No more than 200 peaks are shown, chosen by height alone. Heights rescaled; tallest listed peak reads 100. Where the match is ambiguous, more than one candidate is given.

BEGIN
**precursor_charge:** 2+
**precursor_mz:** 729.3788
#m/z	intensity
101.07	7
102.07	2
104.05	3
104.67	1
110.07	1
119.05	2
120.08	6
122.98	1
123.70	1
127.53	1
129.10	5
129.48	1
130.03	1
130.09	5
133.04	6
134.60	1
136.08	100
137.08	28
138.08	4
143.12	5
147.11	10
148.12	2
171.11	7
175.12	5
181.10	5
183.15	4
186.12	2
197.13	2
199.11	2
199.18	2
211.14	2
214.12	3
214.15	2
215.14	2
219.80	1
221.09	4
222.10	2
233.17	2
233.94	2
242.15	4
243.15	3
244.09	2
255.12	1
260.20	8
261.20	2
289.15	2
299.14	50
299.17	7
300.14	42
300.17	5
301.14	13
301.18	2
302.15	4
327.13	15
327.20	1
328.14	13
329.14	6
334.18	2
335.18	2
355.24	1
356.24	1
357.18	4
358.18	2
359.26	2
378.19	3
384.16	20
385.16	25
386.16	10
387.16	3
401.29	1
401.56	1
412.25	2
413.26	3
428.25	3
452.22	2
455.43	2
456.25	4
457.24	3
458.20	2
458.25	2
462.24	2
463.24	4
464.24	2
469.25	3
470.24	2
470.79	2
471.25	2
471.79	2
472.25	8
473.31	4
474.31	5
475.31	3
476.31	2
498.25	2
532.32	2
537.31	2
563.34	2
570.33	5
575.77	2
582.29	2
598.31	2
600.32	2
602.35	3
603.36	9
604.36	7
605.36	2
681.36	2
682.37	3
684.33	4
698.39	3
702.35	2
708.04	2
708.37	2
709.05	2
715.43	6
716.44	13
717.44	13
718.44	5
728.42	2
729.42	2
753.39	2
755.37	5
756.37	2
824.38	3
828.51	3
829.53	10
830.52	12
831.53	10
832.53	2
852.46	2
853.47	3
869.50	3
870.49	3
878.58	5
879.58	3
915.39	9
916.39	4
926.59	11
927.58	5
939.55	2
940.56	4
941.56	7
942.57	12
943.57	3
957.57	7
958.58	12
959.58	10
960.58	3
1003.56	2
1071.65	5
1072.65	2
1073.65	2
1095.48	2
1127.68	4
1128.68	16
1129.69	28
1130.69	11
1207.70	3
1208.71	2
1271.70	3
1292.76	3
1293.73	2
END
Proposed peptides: {"[+42.0106]-QESSKVEEAPALK": "99%"}
Calculated mass: 1456.7409 Da
Precursor error: +1.4 ppm
Intensity explained: 10%
Bonds covered: 9 of 12
Stretches of unproven order: E2-S3, V6-E7, E8-A9
Explained peaks: 942.57: b8-NH3; 830.52: b7; 147.11: y1; 260.20: y2; 171.11: b1; 941.56: b8-H2O; 474.31: b4; 1071.65: y10; 143.12: a1; 1127.68: b10; 684.33: b6-NH3; 456.25: b4-H2O; 602.35: b5; 943.57: b8-NH3 isotope; 428.25: y4; 1072.65: y10 isotope

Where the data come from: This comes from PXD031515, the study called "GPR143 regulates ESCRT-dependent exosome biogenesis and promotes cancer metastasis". This sample is of Homo sapiens origin. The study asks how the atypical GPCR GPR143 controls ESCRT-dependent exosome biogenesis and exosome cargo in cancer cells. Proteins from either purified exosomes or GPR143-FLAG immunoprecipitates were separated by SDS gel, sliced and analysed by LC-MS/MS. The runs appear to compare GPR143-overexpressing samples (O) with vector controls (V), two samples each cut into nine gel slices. Spectrometer: Q Exactive. Fragment m/z values are accurate only to about 0.5.